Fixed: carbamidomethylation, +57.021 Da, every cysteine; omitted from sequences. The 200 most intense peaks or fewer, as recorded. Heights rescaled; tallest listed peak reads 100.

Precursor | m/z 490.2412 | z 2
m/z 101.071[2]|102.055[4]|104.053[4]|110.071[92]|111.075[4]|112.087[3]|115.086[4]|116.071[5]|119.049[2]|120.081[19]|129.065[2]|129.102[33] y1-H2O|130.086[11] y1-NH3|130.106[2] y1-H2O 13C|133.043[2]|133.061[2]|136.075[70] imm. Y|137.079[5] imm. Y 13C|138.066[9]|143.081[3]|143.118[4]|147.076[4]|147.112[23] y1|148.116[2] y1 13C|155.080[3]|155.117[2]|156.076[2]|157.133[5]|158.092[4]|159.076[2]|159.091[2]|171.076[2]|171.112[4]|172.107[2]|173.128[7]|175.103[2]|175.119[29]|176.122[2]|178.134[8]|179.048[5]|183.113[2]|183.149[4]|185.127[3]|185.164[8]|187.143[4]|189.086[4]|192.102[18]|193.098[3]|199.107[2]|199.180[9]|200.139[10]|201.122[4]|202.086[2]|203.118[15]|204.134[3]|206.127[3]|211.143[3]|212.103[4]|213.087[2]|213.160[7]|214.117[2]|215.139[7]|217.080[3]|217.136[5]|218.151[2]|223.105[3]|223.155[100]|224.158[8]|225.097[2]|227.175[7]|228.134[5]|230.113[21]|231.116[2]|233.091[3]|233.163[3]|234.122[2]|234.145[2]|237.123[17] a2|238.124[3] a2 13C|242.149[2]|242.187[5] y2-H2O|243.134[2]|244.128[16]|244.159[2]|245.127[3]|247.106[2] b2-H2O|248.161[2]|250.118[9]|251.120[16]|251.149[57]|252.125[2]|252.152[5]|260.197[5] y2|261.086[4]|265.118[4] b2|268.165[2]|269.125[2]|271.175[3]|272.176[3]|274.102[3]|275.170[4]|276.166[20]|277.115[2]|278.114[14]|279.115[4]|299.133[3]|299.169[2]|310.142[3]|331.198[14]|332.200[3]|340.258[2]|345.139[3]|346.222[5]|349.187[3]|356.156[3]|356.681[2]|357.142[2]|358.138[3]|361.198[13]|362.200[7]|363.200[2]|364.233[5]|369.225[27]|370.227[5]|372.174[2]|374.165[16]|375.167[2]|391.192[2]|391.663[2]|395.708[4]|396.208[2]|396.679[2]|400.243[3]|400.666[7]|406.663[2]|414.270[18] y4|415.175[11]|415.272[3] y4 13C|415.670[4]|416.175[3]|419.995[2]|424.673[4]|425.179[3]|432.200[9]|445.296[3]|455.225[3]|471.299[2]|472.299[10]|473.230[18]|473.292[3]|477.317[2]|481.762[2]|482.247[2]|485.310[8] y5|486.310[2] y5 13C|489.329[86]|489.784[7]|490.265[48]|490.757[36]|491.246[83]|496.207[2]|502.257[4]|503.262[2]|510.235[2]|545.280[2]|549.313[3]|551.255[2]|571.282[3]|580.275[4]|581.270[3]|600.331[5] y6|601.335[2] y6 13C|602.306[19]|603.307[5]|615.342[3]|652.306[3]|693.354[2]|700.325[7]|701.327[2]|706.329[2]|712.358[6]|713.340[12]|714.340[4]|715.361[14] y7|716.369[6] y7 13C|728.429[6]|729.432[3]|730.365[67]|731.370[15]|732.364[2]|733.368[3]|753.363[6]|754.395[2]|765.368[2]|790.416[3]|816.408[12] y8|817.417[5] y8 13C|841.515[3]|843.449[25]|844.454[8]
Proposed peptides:
- YTDDAPGLK, probability 98%
Mods: none
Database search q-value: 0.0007
Cleavage: one end was not made by the enzyme

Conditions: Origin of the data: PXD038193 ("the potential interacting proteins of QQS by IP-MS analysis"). Organism: Arabidopsis thaliana. Sample details: material: anthers; time: flower stage 12-15; genotype: QQS overexpression (35S:QQS-GFP); extract: anti-GFP immunoprecipitation. The digestion used trypsin. Fragmentation was carried out by HCD, with LTQ as the instrument.